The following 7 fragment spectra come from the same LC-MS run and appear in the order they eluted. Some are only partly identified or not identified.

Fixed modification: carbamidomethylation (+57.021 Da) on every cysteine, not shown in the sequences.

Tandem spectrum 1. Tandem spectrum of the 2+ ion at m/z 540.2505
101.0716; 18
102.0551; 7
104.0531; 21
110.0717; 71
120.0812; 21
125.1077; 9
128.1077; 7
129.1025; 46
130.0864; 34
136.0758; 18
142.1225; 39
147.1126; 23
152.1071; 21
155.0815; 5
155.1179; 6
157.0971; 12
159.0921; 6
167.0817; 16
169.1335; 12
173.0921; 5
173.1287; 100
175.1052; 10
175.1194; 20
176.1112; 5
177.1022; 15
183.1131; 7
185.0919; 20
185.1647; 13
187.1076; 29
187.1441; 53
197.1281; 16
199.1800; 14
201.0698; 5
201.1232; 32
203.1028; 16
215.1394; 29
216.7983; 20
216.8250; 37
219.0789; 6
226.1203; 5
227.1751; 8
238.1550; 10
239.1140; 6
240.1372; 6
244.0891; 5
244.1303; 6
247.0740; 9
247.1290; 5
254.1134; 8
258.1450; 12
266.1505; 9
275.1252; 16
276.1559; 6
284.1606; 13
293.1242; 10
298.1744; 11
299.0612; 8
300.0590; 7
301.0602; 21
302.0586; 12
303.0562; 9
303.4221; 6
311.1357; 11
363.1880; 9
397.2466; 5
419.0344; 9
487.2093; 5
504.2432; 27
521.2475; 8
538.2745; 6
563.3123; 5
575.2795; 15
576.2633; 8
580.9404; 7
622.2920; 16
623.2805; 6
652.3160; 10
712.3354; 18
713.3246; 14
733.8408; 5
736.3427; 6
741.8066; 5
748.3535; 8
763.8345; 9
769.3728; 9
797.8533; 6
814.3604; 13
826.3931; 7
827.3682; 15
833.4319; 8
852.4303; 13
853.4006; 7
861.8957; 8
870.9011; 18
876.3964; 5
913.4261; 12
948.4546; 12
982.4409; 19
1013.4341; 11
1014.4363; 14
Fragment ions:
| m/z | ion |
|---|---|
| 129.1025 | y1-H2O |
| 130.0864 | y1-NH3 |
| 147.1126 | y1 |
| 104.0531 | Imm-M |
| 948.4546 | y8 |
| 258.1450 | y2-H2O |
| 247.0740 | b2 |
| 363.1880 | y3 |
| 833.4319 | y7 |
| 102.0551 | Imm-E |
| 276.1559 | y2 |
| 219.0789 | a2 |
Peptide call: MDEEIVSEK
Conf.: 0.90
Formula: C44H74N10O19S; Calculated mass: 1078.4852 Da; Explained intensity: 13%; Cleavages seen: 5 of 8; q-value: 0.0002; From protein: Sodium/hydrogen exchanger 6 (SLC9A6, Q92581)

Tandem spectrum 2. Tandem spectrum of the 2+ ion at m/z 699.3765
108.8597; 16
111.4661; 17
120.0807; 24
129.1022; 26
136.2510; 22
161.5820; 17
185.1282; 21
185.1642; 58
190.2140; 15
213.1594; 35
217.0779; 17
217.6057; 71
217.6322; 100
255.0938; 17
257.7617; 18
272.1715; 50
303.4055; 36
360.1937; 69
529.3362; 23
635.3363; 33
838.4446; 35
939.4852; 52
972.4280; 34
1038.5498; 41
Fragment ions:
| m/z | ion |
|---|---|
| 360.1937 | b3 |
| 185.1642 | a2 |
| 939.4852 | y9 |
| 1038.5498 | y10 |
| 213.1594 | b2 |
| 838.4446 | y8 |
| 129.1022 | y1-H2O |
| 529.3362 | y5 |
Peptide call: VIM[Oxidation]VTGDHPITAK
Conf.: 0.90
Formula: C61H104N16O19S; Calculated mass: 1396.7384 Da; Explained intensity: 40%; Cleavages seen: 5 of 12; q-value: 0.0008

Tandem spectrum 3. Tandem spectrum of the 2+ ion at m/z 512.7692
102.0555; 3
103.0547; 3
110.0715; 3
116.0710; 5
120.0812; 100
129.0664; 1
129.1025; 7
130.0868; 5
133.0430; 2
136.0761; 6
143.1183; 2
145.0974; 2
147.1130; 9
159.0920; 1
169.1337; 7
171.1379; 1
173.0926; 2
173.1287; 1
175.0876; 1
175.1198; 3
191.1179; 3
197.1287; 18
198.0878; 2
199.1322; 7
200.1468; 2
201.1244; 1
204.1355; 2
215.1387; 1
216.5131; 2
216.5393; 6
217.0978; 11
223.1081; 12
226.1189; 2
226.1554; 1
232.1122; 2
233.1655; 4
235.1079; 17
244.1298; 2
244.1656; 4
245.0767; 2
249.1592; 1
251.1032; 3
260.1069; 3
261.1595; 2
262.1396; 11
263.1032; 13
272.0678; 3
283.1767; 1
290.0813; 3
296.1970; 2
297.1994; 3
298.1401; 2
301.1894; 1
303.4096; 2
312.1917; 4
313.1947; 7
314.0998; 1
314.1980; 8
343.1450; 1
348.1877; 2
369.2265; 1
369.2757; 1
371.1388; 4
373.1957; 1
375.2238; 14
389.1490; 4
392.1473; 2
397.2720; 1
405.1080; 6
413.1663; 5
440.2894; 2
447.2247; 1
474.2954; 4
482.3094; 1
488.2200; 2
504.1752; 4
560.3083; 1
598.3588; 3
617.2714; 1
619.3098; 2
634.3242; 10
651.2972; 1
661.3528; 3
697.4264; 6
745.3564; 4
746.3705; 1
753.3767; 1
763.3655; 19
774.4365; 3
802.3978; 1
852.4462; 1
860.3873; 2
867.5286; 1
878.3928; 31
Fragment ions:
| m/z | ion |
|---|---|
| 223.1081 | a2 |
| 147.1130 | y1 |
| 129.1025 | y1-H2O |
| 136.0761 | Imm-Y |
| 130.0868 | y1-NH3 |
| 661.3528 | y6 |
| 251.1032 | b2 |
| 774.4365 | y7 |
| 102.0555 | Imm-E |
| 204.1355 | y2 |
| 447.2247 | y4 |
| 560.3083 | y5 |
Peptide call: SYLTLENGK
Conf.: 0.90
Formula: C45H73N11O16; Calculated mass: 1023.5237 Da; Explained intensity: 11%; Cleavages seen: 6 of 8; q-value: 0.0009; From protein: Gamma-aminobutyric acid type B receptor subunit 1 (GABBR1, Q9UBS5)
Probably co-isolated: FDECVLDK (2+), giving y2 262.1396, b2 263.1032, y3 375.2238, b3 392.1473, y4 474.2954, y5 634.3242, y6 763.3655, y7 878.3928

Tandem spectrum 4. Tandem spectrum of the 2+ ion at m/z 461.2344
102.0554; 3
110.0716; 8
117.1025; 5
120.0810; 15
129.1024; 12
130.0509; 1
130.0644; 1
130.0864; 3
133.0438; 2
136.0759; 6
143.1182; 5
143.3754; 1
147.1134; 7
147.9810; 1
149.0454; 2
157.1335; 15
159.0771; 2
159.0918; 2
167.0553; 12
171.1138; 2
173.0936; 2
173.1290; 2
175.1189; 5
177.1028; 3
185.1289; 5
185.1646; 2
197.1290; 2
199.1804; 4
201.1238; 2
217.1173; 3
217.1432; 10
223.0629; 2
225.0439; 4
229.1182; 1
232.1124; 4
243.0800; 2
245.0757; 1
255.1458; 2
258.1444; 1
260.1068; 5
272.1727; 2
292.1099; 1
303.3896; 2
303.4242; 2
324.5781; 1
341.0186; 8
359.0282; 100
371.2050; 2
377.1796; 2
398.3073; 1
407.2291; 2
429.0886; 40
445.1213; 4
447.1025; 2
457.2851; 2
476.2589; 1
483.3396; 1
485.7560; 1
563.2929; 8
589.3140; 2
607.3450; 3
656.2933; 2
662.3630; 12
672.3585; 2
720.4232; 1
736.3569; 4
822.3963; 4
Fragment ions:
| m/z | ion |
|---|---|
| 120.0810 | Imm-F |
| 662.3630 | y6 |
| 563.2929 | y5 |
| 260.1068 | b2 |
| 175.1189 | y1 |
| 232.1124 | a2 |
| 822.3963 | y7 |
| 272.1727 | y2 |
| 255.1458 | y2-NH3 |
| 133.0438 | Imm-C(cam) |
| 476.2589 | y4 |
Peptide call: VCVSGFPR
Conf.: 0.99
Formula: C40H64N12O11S; Calculated mass: 920.4538 Da; Explained intensity: 16%; Cleavages seen: 6 of 7; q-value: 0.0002; From protein: Hyccin 2 (HYCC2, Q8IXS8)

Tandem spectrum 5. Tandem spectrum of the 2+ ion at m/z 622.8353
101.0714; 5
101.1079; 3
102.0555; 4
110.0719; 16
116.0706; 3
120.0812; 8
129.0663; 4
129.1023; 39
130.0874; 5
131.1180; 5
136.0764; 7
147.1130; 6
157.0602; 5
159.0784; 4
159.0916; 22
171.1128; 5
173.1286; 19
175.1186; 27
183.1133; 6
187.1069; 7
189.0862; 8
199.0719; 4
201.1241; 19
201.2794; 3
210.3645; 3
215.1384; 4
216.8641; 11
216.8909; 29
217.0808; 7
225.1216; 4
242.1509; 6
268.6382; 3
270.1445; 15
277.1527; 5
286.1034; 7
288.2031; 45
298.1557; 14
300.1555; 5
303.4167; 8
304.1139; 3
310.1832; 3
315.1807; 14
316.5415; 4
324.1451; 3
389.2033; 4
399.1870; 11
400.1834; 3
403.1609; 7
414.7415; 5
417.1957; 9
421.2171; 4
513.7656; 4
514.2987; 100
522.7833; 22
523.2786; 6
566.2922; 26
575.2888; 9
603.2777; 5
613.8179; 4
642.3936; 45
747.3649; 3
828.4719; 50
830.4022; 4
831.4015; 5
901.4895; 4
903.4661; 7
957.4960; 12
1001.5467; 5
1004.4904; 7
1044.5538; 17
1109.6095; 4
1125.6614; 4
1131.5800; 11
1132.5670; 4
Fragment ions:
| m/z | ion |
|---|---|
| 828.4719 | y6 |
| 642.3936 | y5 |
| 129.1023 | y1-H2O |
| 159.0916 | Imm-W |
| 399.1870 | b4-H2O |
| 417.1957 | b4 |
| 189.0862 | a2 |
| 217.0808 | b2 |
| 147.1130 | y1 |
| 603.2777 | b5 |
| 414.7415 | y6++ |
| 130.0874 | y1-NH3 |
| 102.0555 | Imm-E |
| 199.0719 | b2-H2O |
| 389.2033 | a4 |
| 101.1079 | Imm-K |
Peptide call: TDISWLREPK
Conf.: 0.75
Alternative assignments: TDSIWLREPK - 0.10
The peaks leave doubt about the order of one residue pair.

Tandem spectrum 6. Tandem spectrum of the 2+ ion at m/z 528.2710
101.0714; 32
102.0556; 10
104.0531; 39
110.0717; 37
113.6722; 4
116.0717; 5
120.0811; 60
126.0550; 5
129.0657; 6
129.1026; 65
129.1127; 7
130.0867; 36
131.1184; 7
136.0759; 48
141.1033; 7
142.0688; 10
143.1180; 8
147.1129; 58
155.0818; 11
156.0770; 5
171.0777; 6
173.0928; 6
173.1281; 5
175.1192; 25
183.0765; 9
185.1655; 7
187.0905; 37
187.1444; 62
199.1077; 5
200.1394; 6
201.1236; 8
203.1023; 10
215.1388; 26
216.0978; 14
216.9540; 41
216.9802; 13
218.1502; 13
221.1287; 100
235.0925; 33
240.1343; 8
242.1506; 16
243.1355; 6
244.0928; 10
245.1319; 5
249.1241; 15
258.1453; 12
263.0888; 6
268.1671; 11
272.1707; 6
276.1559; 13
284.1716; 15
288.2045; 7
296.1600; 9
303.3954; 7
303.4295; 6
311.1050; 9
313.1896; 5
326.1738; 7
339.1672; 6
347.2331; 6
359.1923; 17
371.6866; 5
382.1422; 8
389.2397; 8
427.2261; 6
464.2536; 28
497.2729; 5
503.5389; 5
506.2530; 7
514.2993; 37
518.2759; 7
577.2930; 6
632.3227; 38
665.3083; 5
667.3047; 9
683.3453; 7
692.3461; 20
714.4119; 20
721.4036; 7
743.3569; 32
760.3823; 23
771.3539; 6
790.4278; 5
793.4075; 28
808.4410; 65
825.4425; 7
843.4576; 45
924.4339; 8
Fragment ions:
| m/z | ion |
|---|---|
| 129.1026 | y1-H2O |
| 147.1129 | y1 |
| 632.3227 | y5 |
| 130.0867 | y1-NH3 |
| 743.3569 | y6-NH3 |
| 101.0714 | Imm-Q |
| 760.3823 | y6 |
| 276.1559 | y2 |
| 258.1453 | y2-H2O |
| 268.1671 | a3 |
| 155.0818 | a2 |
| 102.0556 | Imm-E |
| 183.0765 | b2 |
| 296.1600 | b3 |
| 667.3047 | b6 |
| 389.2397 | y3 |
| 518.2759 | y4 |
| 371.6866 | y6-H2O++ |
Peptide call: [Gln->pyro-Glu]-QALQNELEK
Conf.: 0.99
Formula: C45H74N12O17; Calculated mass: 1054.5295 Da; Explained intensity: 25%; Cleavages seen: 7 of 8; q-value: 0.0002; From protein: Microtubule cross-linking factor 3 (MTCL3, Q5TF21)

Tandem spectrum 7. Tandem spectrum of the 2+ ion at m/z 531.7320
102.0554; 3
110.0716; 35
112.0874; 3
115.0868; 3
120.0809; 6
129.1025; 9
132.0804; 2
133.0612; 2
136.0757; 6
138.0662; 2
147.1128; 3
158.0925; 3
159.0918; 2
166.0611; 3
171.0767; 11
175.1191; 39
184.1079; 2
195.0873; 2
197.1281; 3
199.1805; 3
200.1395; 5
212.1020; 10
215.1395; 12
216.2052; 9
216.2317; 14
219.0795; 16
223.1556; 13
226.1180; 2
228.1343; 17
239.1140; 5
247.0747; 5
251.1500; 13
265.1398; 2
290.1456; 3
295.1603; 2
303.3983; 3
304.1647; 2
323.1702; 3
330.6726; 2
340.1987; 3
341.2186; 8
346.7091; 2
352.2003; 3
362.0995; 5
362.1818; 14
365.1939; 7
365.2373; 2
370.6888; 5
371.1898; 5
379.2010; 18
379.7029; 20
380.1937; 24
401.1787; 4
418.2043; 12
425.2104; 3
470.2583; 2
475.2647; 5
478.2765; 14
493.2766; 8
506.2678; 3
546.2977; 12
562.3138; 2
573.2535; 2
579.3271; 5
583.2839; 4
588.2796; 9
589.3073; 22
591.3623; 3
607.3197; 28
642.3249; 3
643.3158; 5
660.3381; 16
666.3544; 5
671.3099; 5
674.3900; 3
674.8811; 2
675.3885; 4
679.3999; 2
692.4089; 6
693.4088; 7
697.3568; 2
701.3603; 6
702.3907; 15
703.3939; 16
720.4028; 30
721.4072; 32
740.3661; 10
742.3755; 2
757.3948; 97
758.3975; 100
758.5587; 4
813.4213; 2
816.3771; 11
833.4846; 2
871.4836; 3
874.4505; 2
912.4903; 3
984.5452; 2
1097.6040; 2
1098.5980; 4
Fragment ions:
| m/z | ion |
|---|---|
| 175.1191 | y1 |
| 219.0795 | a2 |
| 816.3771 | y6 |
| 588.2796 | y4 |
| 701.3603 | y5 |
| 136.0757 | Imm-Y |
| 362.0995 | b3 |
| 247.0747 | b2 |
| 425.2104 | y3 |
| 112.0874 | Imm-R-NH3 |
| 158.0925 | y1-NH3 |
Peptide call: DMDLYSYR
Conf.: 0.90
Formula: C46H67N11O16S; Calculated mass: 1061.4488 Da; Explained intensity: 11%; Cleavages seen: 5 of 7; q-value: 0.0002; From protein: Methylmalonate-semialdehyde/malonate-semialdehyde dehydrogenase [acylating], mitochondrial (ALDH6A1, Q02252)

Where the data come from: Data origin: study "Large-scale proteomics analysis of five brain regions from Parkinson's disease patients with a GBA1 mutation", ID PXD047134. The sample under study is from Homo sapiens. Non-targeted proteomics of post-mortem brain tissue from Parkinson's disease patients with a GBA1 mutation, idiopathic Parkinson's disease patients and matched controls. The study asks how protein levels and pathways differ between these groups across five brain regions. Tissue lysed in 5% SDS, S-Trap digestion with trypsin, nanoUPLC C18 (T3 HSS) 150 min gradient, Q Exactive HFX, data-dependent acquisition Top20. Experimental condition: material: brain tissue; clinical group: idiopathic Parkinson's disease. Enzymatic digestion was performed using trypsin. Tandem mass spectra were obtained by HCD.